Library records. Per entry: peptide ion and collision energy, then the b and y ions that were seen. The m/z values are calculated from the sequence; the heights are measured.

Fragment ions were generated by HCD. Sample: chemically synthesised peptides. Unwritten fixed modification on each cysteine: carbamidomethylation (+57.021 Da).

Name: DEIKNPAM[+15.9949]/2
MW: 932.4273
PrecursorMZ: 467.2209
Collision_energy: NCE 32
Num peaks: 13
166.053 100 y1
237.090 12 y2
245.077 61 b2
334.143 61 y3
349.179 3 b6(2+)
358.161 9 b3
448.186 19 y4
486.256 14 b4
576.281 47 y5
600.299 61 b5
689.365 35 y6
697.352 3 b6
768.389 9 b7

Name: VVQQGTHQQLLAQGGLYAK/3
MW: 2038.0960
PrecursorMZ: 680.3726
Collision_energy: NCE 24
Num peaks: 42
147.113 7 y1
199.144 75 b2
218.150 9 y2
327.203 27 b3
368.703 10 y7(2+)
381.213 11 y3
404.222 9 y8(2+)
439.728 3 b8(2+)
455.261 8 b4
460.764 8 y9(2+)
494.297 2 y4
503.757 57 b9(2+)
512.283 3 b5
517.306 2 y10(2+)
551.319 8 y5
560.299 67 b10(2+)
608.340 82 y6
613.330 2 b6
616.841 26 b11(2+)
645.364 2 y12(2+)
652.359 11 b12(2+)
713.894 10 y13(2+)
716.389 4 b13(2+)
736.399 46 y7
744.900 4 b14(2+)
750.389 3 b7
764.418 7 y14(2+)
773.410 2 b15(2+)
792.928 47 y15(2+)
807.436 97 y8
829.952 1 b16(2+)
856.958 42 y16(2+)
878.448 3 b8
920.520 52 y9
920.987 100 y17(2+)
970.521 18 y18(2+)
1006.506 12 b9
1033.604 12 y10
1119.591 15 b10
1161.663 2 y11
1232.675 3 b11
1303.712 3 b12

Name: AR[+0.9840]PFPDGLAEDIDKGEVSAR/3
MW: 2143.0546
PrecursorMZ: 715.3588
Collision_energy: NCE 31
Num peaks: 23
175.119 2 y1
229.130 21 b2
333.188 2 y3
432.257 3 y4
487.767 1 y9(2+)
618.321 6 y6
645.320 3 y12(2+)
701.862 1 y13(2+)
730.373 13 y14(2+)
746.416 7 y7
787.886 5 y15(2+)
836.413 100 y16(2+)
861.442 4 y8
909.947 11 y17(2+)
949.960 2 b18(2+)
958.473 48 y18(2+)
974.527 4 y9
1089.553 4 y10
1170.543 1 b11
1218.596 4 y11
1289.633 6 y12
1459.739 2 y14
1671.818 3 y16

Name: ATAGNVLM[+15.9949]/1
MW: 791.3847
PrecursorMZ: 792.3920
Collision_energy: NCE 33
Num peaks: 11
166.053 51 y1
173.092 13 b2
279.137 100 y2
301.151 10 b4
378.206 16 y3
415.194 47 b5
492.249 6 y4
514.262 78 b6
549.270 11 y5
620.307 5 y6
627.346 13 b7